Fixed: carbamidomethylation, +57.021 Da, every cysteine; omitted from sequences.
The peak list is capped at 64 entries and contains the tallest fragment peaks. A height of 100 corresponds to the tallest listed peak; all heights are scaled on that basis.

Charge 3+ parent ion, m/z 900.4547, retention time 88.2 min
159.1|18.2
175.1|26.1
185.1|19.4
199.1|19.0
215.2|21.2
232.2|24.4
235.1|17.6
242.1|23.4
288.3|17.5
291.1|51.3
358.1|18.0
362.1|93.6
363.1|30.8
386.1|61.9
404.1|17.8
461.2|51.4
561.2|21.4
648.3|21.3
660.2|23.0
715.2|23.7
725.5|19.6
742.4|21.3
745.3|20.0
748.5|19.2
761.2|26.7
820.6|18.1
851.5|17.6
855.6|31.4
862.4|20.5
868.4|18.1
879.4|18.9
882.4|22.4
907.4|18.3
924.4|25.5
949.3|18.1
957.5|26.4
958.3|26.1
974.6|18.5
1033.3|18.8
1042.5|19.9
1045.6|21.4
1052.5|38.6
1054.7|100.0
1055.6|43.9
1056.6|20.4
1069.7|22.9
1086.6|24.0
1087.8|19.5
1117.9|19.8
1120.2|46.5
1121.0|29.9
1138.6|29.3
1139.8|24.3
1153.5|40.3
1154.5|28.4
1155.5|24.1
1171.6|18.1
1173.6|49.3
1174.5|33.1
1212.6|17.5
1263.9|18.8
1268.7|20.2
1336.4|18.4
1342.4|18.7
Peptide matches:
- [Formyl]-YVAVMPPHIGDQPLTGAYTVTLDGR 90%
Formula: C121H187N31O37S
Calculated monoisotopic mass: 2698.3425 Da
Species: Homo sapiens
Assignments:
- y1, 175.1
- y5, 561.2
- y6, 660.2
- y7, 761.2
- y8, 924.4
- y10, 1052.5
- y11, 1153.5
- y18 2+, 957.5
- y20 2+, 1054.7
- y21 2+, 1120.2
- b2, 291.1
- b3, 362.1
- b4, 461.2
- y8-NH3, 907.4
- y20-H2O 2+, 1045.6
- b17-H2O 2+, 879.4
- b3 13C, 363.1
- y11 13C, 1154.5

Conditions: The sample is from Homo sapiens. The proteins had been digested by trypsin. Instrument used: Orbitrap Fusion Lumos. Fragmentation used: HCD. MS2 resolution: low (0.5 m/z tolerance).